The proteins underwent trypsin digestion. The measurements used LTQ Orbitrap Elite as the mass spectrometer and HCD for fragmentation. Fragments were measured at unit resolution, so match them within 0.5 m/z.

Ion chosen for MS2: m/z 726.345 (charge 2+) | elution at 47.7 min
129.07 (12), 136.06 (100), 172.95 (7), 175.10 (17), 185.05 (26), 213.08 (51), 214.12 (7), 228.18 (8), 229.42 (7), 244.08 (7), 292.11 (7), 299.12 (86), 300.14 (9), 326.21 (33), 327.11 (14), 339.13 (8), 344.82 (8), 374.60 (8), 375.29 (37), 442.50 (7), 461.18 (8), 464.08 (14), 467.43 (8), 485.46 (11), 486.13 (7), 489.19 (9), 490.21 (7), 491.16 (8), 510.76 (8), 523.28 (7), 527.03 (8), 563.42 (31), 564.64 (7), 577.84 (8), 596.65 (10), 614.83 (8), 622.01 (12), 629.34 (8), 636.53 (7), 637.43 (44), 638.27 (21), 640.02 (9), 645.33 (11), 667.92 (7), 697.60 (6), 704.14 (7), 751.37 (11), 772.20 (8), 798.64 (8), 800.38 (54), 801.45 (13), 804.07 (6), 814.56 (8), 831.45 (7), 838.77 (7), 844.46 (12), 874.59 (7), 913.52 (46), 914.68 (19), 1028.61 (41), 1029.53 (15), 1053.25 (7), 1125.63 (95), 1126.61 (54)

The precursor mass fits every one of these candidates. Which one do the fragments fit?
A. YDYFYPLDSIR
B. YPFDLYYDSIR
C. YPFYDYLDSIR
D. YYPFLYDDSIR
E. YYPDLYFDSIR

Select E (YYPDLYFDSIR). Ion types: b and y; matched: 4 for A, 7 for B, 4 for C, 7 for D and 10 for E.

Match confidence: confident
Assignments:
* 1125.63 = y9
* 299.12 = a2
* 1126.61 = y9 M+1
* 800.38 = y6
* 913.52 = y7
* 637.43 = y5
* 1028.61 = y8
* 375.29 = y3
* 563.42 = y9 2+
* 638.27 = y5 M+1
* 914.68 = y7 M+1
* 175.10 = y1
* 1029.53 = y8 M+1
* 801.45 = y6 M+1